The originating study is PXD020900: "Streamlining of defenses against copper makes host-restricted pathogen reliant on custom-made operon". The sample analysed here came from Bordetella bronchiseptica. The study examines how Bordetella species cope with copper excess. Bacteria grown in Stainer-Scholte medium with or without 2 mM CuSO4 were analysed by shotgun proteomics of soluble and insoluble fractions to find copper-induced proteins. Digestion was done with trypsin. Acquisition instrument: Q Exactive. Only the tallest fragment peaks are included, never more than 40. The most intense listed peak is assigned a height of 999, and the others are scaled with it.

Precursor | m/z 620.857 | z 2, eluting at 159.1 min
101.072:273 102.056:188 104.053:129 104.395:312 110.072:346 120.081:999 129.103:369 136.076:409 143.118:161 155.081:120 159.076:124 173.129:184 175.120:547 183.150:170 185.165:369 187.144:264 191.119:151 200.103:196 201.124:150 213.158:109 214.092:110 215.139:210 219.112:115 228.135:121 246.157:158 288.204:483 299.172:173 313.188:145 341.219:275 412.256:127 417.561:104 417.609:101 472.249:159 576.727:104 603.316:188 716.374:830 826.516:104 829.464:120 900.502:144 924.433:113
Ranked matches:
1. IVQALPFPEAR - almost certain, 99%
Modifications: none
Molecular formula: C58H93N15O15
Monoisotopic mass: 1239.6976 Da
Matched intensity: 52%
Bond coverage: 7 of 10
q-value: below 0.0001
Protein match: Chaperone protein CsaA (csaA, A0ABR4RER8)
Position in protein: 19-29
Fragment ions:
* 175.12 = y1+
* 246.16 = y2+
* 472.25 = y4+
* 716.37 = y6+
* 829.46 = y7+
* 900.50 = y8+
* 213.16 = b2+
* 341.22 = b3+
* 412.26 = b4+
* 185.17 = a2+
* 200.10 = internal QA
* 228.14 = internal VQ
* 299.17 = internal VQA
* 313.19 = internal QAL
* 101.07 = immonium Q
* 102.06 = immonium E
* 120.08 = immonium F